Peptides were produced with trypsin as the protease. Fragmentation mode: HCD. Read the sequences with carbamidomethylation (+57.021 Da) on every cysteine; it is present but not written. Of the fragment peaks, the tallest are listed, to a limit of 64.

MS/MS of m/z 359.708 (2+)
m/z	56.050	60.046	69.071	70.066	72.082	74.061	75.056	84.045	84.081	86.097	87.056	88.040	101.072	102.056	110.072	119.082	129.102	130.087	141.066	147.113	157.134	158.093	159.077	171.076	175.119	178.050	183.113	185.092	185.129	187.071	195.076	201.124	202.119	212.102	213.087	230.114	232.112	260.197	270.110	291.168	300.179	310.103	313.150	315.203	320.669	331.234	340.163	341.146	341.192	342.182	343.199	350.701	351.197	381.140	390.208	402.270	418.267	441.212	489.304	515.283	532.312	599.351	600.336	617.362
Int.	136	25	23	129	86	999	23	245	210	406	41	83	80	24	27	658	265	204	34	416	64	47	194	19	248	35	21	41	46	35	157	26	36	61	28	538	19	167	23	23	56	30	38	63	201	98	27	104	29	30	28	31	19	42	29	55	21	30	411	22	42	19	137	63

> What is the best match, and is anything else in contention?
TQSAAIK
How sure: 99%

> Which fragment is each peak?
* 60.046 = imm. S
* 74.061 = a1
* 84.045 = imm. Q-17
* 84.081 = imm. K-17
* 86.097 = imm. L/I
* 101.072 = imm. Q
* 129.102 = y1-18
* 130.087 = y1-17
* 141.066 = internal-SA-18
* 147.113 = y1
* 157.134 = internal-AI-28
* 159.077 = internal-SA
* 185.129 = internal-AI
* 202.119 = a2
* 212.102 = b2-18
* 213.087 = b2-17
* 230.114 = b2
* 260.197 = y2
* 300.179 = y6-18^2+
* 331.234 = y3
* 343.199 = internal-SAAI
* 350.701 = prec-18^2+
* 351.197 = prec-17^2+
* 402.270 = y4
* 441.212 = b5-18
* 489.304 = y5
* 599.351 = y6-18
* 600.336 = y6-17
* 617.362 = y6

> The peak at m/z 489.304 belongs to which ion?
m/z 489.304 is y5: the last 5 residues (SAAIK), charge 1+.